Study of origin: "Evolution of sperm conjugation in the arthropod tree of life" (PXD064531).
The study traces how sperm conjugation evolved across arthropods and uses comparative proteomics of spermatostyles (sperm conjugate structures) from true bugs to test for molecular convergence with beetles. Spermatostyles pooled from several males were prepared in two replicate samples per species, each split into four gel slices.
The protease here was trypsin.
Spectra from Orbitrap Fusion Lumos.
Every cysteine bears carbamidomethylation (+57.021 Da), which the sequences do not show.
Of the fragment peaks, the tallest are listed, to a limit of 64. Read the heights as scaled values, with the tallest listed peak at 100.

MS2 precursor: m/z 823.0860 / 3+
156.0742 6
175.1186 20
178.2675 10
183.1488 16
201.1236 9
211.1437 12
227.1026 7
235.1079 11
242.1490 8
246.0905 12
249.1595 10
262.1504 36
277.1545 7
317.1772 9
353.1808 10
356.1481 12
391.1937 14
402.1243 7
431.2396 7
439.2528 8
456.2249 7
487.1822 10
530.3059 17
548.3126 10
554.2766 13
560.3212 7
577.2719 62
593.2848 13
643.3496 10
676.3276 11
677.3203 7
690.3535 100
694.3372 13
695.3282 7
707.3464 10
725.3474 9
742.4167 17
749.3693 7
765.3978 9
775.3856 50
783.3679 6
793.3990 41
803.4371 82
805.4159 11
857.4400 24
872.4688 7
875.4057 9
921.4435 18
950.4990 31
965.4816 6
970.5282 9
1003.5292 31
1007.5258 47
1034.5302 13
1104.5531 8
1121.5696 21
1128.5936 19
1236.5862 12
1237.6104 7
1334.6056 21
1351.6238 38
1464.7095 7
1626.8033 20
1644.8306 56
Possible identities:
1. MNPLHTVPLIDDNGFILWESR | firm
Theoretical neutral mass: 2466.2366 Da | Mass error: -0.2 ppm | Share of listed intensity explained: 63% | Bonds covered: 17 of 20 | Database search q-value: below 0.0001
Assigned peaks:
175.1186,y1
183.1488,PL-CO internal
201.1236,TV internal
211.1437,PL internal
246.0905,b2
262.1504,y2
391.1937,y3
402.1243,DDNG internal
439.2528,PLID internal
456.2249,b4
554.2766,PLIDD internal
560.3212,FILW internal
577.2719,y4
593.2848,b5
690.3535,y5
694.3372,b6
775.3856,b7-H2O
793.3990,b7
803.4371,y6
950.4990,y7
1003.5292,b9
1007.5258,y8
1104.5531,y9-NH3
1121.5696,y9
1236.5862,y10
1334.6056,y11-NH3
1351.6238,y11
1464.7095,y12